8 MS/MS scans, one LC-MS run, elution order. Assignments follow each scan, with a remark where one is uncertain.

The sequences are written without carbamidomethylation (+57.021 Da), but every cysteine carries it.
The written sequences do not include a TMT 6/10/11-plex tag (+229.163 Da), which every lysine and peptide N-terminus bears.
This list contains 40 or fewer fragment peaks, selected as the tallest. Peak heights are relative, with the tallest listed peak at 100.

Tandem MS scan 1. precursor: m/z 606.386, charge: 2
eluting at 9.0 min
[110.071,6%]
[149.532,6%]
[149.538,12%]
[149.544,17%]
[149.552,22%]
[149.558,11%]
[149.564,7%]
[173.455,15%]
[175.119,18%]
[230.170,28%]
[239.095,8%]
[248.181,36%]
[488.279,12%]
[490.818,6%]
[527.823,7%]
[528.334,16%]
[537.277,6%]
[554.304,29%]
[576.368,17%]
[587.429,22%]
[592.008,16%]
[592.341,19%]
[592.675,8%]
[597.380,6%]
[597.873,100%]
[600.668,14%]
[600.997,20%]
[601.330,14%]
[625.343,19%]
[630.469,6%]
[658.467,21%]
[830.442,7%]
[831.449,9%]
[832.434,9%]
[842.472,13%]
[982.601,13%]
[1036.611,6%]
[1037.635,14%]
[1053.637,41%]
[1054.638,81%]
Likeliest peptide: KAPPQGR
Est. probability: 0.98
Close rivals: n/a
Bonds covered: 4 of 6; Protein: Vesicle-fusing ATPase (NSF, P46459)
Assigned peaks:
[110.071,6%] = ?
[149.532,6%] = ?
[149.538,12%] = ?
[149.544,17%] = ?
[149.552,22%] = ?
[149.558,11%] = ?
[149.564,7%] = ?
[173.455,15%] = ?
[175.119,18%] = y1
[230.170,28%] = intact tag
[239.095,8%] = ?
[248.181,36%] = ?
[488.279,12%] = ?
[490.818,6%] = b5(2+)
[527.823,7%] = ?
[528.334,16%] = ?
[537.277,6%] = y5-NH3
[554.304,29%] = y5
[576.368,17%] = ?
[587.429,22%] = b1
[592.008,16%] = ?
[592.341,19%] = ?
[592.675,8%] = ?
[597.380,6%] = parent-H2O(2+)
[597.873,100%] = parent-NH3(2+)
[600.668,14%] = ?
[600.997,20%] = ?
[601.330,14%] = ?
[625.343,19%] = y6
[630.469,6%] = a2
[658.467,21%] = b2
[830.442,7%] = ?
[831.449,9%] = ?
[832.434,9%] = ?
[842.472,13%] = ?
[982.601,13%] = ?
[1036.611,6%] = ?
[1037.635,14%] = ?
[1053.637,41%] = ?
[1054.638,81%] = ?

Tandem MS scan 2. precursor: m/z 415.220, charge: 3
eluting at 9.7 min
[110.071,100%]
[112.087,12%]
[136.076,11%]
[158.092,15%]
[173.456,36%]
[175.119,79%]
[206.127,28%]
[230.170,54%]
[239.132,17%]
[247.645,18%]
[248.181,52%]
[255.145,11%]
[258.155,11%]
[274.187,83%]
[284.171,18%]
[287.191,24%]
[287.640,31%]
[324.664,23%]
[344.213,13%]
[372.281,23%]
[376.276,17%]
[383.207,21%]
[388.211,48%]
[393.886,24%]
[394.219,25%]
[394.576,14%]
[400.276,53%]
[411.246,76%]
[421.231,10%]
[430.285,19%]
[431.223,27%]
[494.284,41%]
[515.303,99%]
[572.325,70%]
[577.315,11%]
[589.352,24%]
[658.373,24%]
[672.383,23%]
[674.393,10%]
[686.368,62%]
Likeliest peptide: GIDGNM[Oxidation]HVR
Est. probability: 0.99
Close rivals: n/a
Bonds covered: 8 of 8; Protein: Kinesin-like protein KIF3A (KIF3A, Q9Y496)
Assigned peaks:
[110.071,100%] = H immonium
[112.087,12%] = R-NH3 immonium
[136.076,11%] = ?
[158.092,15%] = y1-NH3
[173.456,36%] = ?
[175.119,79%] = y1
[206.127,28%] = y3(2+)
[230.170,54%] = intact tag
[239.132,17%] = ?
[247.645,18%] = ?
[248.181,52%] = ?
[255.145,11%] = ?
[258.155,11%] = ?
[274.187,83%] = y2
[284.171,18%] = ?
[287.191,24%] = b1
[287.640,31%] = ?
[324.664,23%] = ?
[344.213,13%] = ?
[372.281,23%] = a2
[376.276,17%] = ?
[383.207,21%] = ?
[388.211,48%] = ?
[393.886,24%] = parent-CH4SO(3+)
[394.219,25%] = y3-NH3
[394.576,14%] = ?
[400.276,53%] = b2
[411.246,76%] = y3
[421.231,10%] = ?
[430.285,19%] = ?
[431.223,27%] = ?
[494.284,41%] = y4-CH4SO
[515.303,99%] = b3
[572.325,70%] = b4
[577.315,11%] = ?
[589.352,24%] = ?
[658.373,24%] = a5
[672.383,23%] = ?
[674.393,10%] = ?
[686.368,62%] = b5

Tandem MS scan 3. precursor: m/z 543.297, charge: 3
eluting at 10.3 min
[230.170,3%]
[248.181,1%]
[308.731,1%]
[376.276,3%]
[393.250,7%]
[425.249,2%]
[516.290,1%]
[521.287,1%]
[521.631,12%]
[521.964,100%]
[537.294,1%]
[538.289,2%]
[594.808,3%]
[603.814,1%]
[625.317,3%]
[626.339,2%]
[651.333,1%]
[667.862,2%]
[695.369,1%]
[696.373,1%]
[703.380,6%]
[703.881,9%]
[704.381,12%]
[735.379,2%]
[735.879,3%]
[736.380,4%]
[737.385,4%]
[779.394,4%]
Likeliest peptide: M[Oxidation]KDQCDK
Est. probability: 0.90
Close rivals: n/a
Bonds covered: 4 of 6; Protein: Clusterin (CLU, P10909)
Assigned peaks:
[230.170,3%] = intact tag
[248.181,1%] = ?
[308.731,1%] = ?
[376.276,3%] = y1
[393.250,7%] = ?
[425.249,2%] = b3(2+)
[516.290,1%] = ?
[521.287,1%] = ?
[521.631,12%] = ?
[521.964,100%] = parent-CH4SO(3+)
[537.294,1%] = parent-H2O(3+)
[538.289,2%] = ?
[594.808,3%] = ?
[603.814,1%] = ?
[625.317,3%] = ?
[626.339,2%] = y6(2+)
[651.333,1%] = y3
[667.862,2%] = ?
[695.369,1%] = ?
[696.373,1%] = ?
[703.380,6%] = ?
[703.881,9%] = ?
[704.381,12%] = ?
[735.379,2%] = ?
[735.879,3%] = ?
[736.380,4%] = ?
[737.385,4%] = ?
[779.394,4%] = y4

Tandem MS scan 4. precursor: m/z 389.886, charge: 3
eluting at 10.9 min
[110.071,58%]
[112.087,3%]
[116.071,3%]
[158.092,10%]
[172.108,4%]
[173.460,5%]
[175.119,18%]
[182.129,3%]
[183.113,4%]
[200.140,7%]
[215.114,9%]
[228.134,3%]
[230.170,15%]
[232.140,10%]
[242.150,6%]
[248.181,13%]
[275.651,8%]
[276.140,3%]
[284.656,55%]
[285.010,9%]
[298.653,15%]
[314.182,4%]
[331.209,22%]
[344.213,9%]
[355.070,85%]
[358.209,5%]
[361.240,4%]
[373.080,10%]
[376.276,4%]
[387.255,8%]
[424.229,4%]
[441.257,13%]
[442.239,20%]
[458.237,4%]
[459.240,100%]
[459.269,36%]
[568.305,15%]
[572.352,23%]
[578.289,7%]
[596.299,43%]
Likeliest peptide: NDHIQVGR
Est. probability: 0.99
Close rivals: n/a
Bonds covered: 7 of 7; Protein: DnaJ homolog subfamily C member 10 (DNAJC10, Q8IXB1)
Assigned peaks:
[110.071,58%] = H immonium
[112.087,3%] = R-NH3 immonium
[116.071,3%] = ?
[158.092,10%] = y1-NH3
[172.108,4%] = ?
[173.460,5%] = ?
[175.119,18%] = y1
[182.129,3%] = ?
[183.113,4%] = ?
[200.140,7%] = int(QV-CO)
[215.114,9%] = y2-NH3
[228.134,3%] = int(QV)
[230.170,15%] = intact tag
[232.140,10%] = y2
[242.150,6%] = int(IQ)
[248.181,13%] = ?
[275.651,8%] = ?
[276.140,3%] = ?
[284.656,55%] = ?
[285.010,9%] = ?
[298.653,15%] = b3(2+)
[314.182,4%] = y3-NH3
[331.209,22%] = y3
[344.213,9%] = b1
[355.070,85%] = ?
[358.209,5%] = ?
[361.240,4%] = ?
[373.080,10%] = ?
[376.276,4%] = ?
[387.255,8%] = ?
[424.229,4%] = ?
[441.257,13%] = y4-H2O
[442.239,20%] = y4-NH3
[458.237,4%] = ?
[459.240,100%] = b2
[459.269,36%] = y4
[568.305,15%] = a3
[572.352,23%] = y5
[578.289,7%] = b3-H2O
[596.299,43%] = b3

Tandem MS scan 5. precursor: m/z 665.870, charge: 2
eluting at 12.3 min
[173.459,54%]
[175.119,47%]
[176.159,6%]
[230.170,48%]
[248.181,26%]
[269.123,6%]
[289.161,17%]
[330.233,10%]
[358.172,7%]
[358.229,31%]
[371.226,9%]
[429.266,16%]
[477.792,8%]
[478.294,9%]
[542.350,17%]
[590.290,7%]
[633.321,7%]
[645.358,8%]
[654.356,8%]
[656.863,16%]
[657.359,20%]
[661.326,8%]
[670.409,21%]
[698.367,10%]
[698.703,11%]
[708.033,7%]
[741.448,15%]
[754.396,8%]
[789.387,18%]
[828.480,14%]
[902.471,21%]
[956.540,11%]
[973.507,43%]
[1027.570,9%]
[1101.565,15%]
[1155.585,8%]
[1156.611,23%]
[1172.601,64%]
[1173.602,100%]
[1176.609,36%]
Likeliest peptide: QALQASQAER
Est. probability: 0.99
Close rivals: n/a
Bonds covered: 9 of 9; Protein: Cingulin (CGN, Q9P2M7)
Assigned peaks:
[173.459,54%] = ?
[175.119,47%] = y1
[176.159,6%] = ?
[230.170,48%] = intact tag
[248.181,26%] = ?
[269.123,6%] = ?
[289.161,17%] = ?
[330.233,10%] = a1
[358.172,7%] = y3-NH3
[358.229,31%] = b1
[371.226,9%] = ?
[429.266,16%] = b2
[477.792,8%] = ?
[478.294,9%] = ?
[542.350,17%] = b3
[590.290,7%] = y5
[633.321,7%] = ?
[645.358,8%] = ?
[654.356,8%] = ?
[656.863,16%] = parent-H2O(2+)
[657.359,20%] = parent-NH3(2+)
[661.326,8%] = y6
[670.409,21%] = b4
[698.367,10%] = ?
[698.703,11%] = ?
[708.033,7%] = ?
[741.448,15%] = b5
[754.396,8%] = ?
[789.387,18%] = y7
[828.480,14%] = b6
[902.471,21%] = y8
[956.540,11%] = b7
[973.507,43%] = y9
[1027.570,9%] = b8
[1101.565,15%] = ?
[1155.585,8%] = ?
[1156.611,23%] = b9
[1172.601,64%] = ?
[1173.602,100%] = ?
[1176.609,36%] = ?

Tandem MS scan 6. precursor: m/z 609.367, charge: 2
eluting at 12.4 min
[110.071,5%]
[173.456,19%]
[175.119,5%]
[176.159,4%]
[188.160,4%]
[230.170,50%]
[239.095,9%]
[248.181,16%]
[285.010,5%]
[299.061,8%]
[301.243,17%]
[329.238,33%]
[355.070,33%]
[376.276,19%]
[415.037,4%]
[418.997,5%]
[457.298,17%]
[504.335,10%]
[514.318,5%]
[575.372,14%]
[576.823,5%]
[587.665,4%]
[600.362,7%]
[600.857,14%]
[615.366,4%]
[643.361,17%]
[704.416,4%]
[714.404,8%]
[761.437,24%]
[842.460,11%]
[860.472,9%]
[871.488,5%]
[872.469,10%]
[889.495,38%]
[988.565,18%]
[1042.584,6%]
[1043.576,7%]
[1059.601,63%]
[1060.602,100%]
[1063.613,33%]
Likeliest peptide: VQGEAQK
Est. probability: 0.99
Close rivals: n/a
Bonds covered: 6 of 6
Assigned peaks:
[110.071,5%] = ?
[173.456,19%] = ?
[175.119,5%] = ?
[176.159,4%] = ?
[188.160,4%] = ?
[230.170,50%] = intact tag
[239.095,9%] = ?
[248.181,16%] = ?
[285.010,5%] = ?
[299.061,8%] = ?
[301.243,17%] = a1
[329.238,33%] = b1
[355.070,33%] = ?
[376.276,19%] = y1
[415.037,4%] = ?
[418.997,5%] = ?
[457.298,17%] = b2
[504.335,10%] = y2
[514.318,5%] = b3
[575.372,14%] = y3
[576.823,5%] = ?
[587.665,4%] = ?
[600.362,7%] = parent-H2O(2+)
[600.857,14%] = parent-NH3(2+)
[615.366,4%] = a4
[643.361,17%] = b4
[704.416,4%] = y4
[714.404,8%] = b5
[761.437,24%] = y5
[842.460,11%] = b6
[860.472,9%] = ?
[871.488,5%] = y6-H2O
[872.469,10%] = y6-NH3
[889.495,38%] = y6
[988.565,18%] = ?
[1042.584,6%] = ?
[1043.576,7%] = ?
[1059.601,63%] = ?
[1060.602,100%] = ?
[1063.613,33%] = ?

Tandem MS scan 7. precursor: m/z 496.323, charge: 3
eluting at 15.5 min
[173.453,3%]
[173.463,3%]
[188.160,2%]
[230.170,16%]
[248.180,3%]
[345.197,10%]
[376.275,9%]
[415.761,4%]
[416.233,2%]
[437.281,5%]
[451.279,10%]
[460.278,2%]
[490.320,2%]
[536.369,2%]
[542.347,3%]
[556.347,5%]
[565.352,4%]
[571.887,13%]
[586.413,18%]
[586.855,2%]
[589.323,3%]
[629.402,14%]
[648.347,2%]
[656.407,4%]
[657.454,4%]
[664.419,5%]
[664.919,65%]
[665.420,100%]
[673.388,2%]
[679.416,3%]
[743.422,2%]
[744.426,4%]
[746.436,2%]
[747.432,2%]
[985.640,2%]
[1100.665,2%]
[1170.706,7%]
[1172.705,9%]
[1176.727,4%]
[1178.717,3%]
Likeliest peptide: DAGKAPLK
Est. probability: 0.99
Close rivals: n/a
Bonds covered: 5 of 7; Protein: Filamin-B (FLNB, O75369)
Assigned peaks:
[173.453,3%] = ?
[173.463,3%] = ?
[188.160,2%] = ?
[230.170,16%] = intact tag
[248.180,3%] = ?
[345.197,10%] = b1
[376.275,9%] = y1
[415.761,4%] = b4(2+)
[416.233,2%] = b2
[437.281,5%] = ?
[451.279,10%] = b5(2+)
[460.278,2%] = ?
[490.320,2%] = parent-H2O(3+)
[536.369,2%] = y6(2+)
[542.347,3%] = ?
[556.347,5%] = b7(2+)
[565.352,4%] = ?
[571.887,13%] = y7(2+)
[586.413,18%] = y3
[586.855,2%] = ?
[589.323,3%] = ?
[629.402,14%] = ?
[648.347,2%] = ?
[656.407,4%] = ?
[657.454,4%] = y4
[664.419,5%] = ?
[664.919,65%] = ?
[665.420,100%] = ?
[673.388,2%] = ?
[679.416,3%] = ?
[743.422,2%] = ?
[744.426,4%] = ?
[746.436,2%] = ?
[747.432,2%] = ?
[985.640,2%] = ?
[1100.665,2%] = ?
[1170.706,7%] = ?
[1172.705,9%] = ?
[1176.727,4%] = ?
[1178.717,3%] = ?

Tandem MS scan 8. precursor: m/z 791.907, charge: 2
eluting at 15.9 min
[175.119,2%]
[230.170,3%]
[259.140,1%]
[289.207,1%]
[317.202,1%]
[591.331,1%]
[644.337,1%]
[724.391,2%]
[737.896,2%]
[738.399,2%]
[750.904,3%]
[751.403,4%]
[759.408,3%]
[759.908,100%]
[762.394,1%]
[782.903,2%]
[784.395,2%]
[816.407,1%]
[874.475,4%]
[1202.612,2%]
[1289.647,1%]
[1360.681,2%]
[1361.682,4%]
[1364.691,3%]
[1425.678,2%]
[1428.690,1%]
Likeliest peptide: SGSGTM[Oxidation]NLGGSLTR
Est. probability: 0.60
Close rivals: n/a
Assigned peaks:
[175.119,2%] = y1
[230.170,3%] = intact tag
[259.140,1%] = y2-NH3
[289.207,1%] = a1
[317.202,1%] = b1
[591.331,1%] = ?
[644.337,1%] = ?
[724.391,2%] = ?
[737.896,2%] = ?
[738.399,2%] = ?
[750.904,3%] = ?
[751.403,4%] = ?
[759.408,3%] = ?
[759.908,100%] = parent-CH4SO(2+)
[762.394,1%] = ?
[782.903,2%] = parent-H2O(2+)
[784.395,2%] = ?
[816.407,1%] = b7-CH4SO
[874.475,4%] = ?
[1202.612,2%] = y13-CH4SO
[1289.647,1%] = b12-H2O
[1360.681,2%] = ?
[1361.682,4%] = ?
[1364.691,3%] = ?
[1425.678,2%] = ?
[1428.690,1%] = ?

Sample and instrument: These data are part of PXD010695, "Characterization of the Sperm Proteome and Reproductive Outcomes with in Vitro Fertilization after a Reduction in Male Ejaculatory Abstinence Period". Sampled organism(s): Homo sapiens. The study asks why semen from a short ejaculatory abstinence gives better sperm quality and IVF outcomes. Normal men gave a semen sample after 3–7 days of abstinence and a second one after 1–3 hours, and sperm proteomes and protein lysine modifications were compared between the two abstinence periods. Recorded for this sample: material: sperm from semen; clinical group: normal. Proteins were digested with trypsin. Setup: Orbitrap Fusion, HCD.